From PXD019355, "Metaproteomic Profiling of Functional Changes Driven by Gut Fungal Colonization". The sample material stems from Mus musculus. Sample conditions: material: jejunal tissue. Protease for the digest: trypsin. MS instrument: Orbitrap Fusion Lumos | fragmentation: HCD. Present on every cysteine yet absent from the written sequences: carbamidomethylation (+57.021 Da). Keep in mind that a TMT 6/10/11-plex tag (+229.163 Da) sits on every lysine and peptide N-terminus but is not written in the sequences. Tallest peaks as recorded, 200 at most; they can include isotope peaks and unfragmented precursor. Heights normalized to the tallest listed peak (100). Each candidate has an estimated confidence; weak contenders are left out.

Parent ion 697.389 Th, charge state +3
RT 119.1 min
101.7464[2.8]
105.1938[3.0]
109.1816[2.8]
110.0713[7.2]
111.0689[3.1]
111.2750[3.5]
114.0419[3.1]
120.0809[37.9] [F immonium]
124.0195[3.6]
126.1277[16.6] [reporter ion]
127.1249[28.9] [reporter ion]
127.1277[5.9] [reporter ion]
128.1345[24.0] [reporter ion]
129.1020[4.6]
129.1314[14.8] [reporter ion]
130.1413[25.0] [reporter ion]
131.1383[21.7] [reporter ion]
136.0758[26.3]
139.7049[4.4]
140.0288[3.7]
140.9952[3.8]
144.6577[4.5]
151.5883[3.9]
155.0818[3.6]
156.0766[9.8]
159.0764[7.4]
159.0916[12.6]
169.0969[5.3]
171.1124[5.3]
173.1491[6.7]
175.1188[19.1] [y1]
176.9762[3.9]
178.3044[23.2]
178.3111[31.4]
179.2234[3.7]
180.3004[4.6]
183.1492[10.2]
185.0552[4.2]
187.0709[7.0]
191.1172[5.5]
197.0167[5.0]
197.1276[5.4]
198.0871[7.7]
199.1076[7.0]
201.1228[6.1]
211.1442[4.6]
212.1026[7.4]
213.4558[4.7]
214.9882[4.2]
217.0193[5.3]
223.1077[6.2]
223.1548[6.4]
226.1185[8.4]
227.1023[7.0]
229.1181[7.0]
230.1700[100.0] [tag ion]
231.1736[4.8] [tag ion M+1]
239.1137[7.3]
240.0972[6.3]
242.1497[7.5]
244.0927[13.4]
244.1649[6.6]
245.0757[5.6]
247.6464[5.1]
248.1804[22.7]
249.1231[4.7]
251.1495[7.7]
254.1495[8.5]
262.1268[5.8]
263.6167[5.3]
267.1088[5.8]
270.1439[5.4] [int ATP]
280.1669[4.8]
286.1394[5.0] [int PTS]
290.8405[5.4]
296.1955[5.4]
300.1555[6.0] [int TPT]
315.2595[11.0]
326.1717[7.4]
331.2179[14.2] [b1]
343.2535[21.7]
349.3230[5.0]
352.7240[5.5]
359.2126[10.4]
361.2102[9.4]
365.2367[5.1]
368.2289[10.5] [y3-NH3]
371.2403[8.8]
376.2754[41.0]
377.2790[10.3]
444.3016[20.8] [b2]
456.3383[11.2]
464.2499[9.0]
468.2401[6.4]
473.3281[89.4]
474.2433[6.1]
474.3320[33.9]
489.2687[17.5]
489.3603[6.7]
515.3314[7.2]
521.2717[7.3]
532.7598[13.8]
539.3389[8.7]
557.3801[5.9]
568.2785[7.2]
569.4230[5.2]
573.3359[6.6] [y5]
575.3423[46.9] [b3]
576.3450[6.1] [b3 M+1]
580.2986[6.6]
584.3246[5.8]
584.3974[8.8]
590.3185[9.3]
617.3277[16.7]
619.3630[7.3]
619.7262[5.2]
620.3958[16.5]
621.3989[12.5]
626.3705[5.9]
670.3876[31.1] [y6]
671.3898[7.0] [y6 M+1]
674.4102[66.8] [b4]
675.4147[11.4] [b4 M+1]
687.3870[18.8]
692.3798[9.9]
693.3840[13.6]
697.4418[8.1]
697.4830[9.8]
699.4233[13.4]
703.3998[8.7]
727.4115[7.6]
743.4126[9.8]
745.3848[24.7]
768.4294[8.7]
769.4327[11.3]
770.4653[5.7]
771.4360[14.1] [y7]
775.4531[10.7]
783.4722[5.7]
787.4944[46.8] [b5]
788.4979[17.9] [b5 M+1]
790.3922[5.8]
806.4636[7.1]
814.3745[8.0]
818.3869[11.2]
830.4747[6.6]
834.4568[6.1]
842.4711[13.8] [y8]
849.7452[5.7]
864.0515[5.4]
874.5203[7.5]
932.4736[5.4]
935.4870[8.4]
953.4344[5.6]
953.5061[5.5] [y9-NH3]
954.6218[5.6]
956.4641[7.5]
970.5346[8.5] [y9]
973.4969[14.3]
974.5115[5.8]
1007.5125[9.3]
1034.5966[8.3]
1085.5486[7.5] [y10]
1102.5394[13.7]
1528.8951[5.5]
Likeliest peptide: TIMVLFADQATPTSPIR (99%)
Mods: only the fixed ones
Elemental formula: C91[13C]4H157N22[15N]O27S
Organism: Mus musculus
Precursor neutral mass: 2089.145 Da
Cleavage: one end was not made by the enzyme
Stretches of unproven order: F6-A7, T13-I16